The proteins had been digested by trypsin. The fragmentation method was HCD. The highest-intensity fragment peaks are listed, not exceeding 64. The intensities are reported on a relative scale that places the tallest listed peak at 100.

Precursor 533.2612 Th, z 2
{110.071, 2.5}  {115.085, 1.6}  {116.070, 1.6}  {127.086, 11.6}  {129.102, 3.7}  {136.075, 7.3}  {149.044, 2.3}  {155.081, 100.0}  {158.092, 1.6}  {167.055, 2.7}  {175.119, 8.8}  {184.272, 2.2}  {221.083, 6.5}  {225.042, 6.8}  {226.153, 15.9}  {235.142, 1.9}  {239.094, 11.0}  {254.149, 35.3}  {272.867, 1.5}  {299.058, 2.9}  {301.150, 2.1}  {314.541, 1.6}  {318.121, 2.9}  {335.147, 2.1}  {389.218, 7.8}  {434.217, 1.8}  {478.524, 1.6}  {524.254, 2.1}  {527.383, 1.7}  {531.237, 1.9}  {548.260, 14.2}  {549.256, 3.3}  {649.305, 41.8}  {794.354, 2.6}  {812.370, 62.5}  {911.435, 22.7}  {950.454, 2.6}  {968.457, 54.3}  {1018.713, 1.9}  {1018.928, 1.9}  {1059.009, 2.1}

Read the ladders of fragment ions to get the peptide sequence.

The precursor m/z of 533.2612 at charge 2+ translates to a neutral mass of 1064.508 Da.

For the y series, read from the C-terminus and start from water plus a proton (19.018):
y1 175.119: +156.101 = R
y2 335.147: +160.028 = C(+57.02)
y3 434.217: +99.070 = V
y4 548.260: +114.043 = N
y5 649.305: +101.045 = T
y6 812.370: +163.065 = Y
y7 911.435: +99.065 = V
y8 968.457: +57.022 = G
Delta (MH+ - last y): 97.06 = P

b series, reading in from the N-terminus, initial value a proton (1.007):
b2 155.081: +154.074 = a gap that could be G + P
b3 254.149: +99.068 = V

The match is the peptide PGVYTNVC(+57.02)R. Its calculated mass is 1064.507 Da.

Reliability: 0.99
Matched peaks:
b2: 155.081
y6: 812.370
y8: 968.457
y5: 649.305
b3: 254.149
y7: 911.435
a3: 226.153
y4: 548.260
a2: 127.086
y1: 175.119
immonium Y: 136.075
y2-17: 318.121
y6-18: 794.354
y8-18: 950.454
prec-18^2: 524.254
y2: 335.147
y4-17: 531.237
y3: 434.217
y1-17: 158.092